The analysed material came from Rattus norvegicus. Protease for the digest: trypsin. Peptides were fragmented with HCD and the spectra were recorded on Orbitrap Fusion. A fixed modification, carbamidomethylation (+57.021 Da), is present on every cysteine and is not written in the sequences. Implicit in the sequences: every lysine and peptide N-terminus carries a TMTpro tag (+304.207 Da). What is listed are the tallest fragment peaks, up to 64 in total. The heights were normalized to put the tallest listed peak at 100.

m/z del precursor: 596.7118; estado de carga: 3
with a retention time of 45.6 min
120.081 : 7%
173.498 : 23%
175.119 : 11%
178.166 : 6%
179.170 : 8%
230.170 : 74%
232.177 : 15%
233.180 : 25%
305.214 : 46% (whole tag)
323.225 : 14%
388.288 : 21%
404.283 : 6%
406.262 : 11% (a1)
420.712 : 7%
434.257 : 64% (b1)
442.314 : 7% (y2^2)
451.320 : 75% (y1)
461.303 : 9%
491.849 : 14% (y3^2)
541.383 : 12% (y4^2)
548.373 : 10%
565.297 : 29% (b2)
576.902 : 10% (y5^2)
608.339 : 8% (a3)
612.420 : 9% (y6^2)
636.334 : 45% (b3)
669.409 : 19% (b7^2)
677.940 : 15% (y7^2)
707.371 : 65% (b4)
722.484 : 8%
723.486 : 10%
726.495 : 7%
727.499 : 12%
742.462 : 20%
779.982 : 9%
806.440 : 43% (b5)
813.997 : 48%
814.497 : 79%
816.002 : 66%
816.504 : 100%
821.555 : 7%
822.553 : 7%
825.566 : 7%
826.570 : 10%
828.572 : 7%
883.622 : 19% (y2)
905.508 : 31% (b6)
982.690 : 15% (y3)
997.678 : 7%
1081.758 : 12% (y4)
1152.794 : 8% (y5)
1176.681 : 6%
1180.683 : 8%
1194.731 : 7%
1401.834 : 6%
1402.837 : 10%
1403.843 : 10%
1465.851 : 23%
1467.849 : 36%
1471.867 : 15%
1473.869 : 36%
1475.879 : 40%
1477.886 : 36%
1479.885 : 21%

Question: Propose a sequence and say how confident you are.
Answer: EMAAVVKK
Confidence: confident, 99%
Other candidates: nothing close